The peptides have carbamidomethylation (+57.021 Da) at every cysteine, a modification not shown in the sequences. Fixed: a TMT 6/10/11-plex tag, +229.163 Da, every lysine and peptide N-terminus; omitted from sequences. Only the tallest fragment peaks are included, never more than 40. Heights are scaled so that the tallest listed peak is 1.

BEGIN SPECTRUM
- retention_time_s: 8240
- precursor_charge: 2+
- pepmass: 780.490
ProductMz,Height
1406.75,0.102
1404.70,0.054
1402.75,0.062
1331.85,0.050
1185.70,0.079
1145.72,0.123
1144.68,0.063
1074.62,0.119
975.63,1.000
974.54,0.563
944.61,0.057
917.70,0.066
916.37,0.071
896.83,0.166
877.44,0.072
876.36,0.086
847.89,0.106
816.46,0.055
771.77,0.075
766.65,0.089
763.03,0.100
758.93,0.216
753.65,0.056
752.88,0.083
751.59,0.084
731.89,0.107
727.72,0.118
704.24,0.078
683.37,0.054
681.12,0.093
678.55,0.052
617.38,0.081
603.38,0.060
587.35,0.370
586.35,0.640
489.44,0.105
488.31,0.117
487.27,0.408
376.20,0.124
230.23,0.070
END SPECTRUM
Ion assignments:
ion	m/z
y1	376.20
y3	617.38
y6	974.54
y8	1144.68
b2	487.27
b3	586.35
b4	683.37
b2 isotope	488.31
Putative IDs:
- WAVPFIQIK - high, 99%
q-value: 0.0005
Protein match: Ectopic P granules protein 5 homolog (EPG5, Q9HCE0)
Protein positions: 493-501
Measured neutral mass: 1558.965 Da
Residues the ladder does not order: F5-I6, Q7-I8

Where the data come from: Species: Homo sapiens. Sample details: fraction: 17. Digestion was done with trypsin. Spectra from Orbitrap Fusion Lumos, fragmentation method CID. The fragment scans are low resolution (about ±0.5 m/z).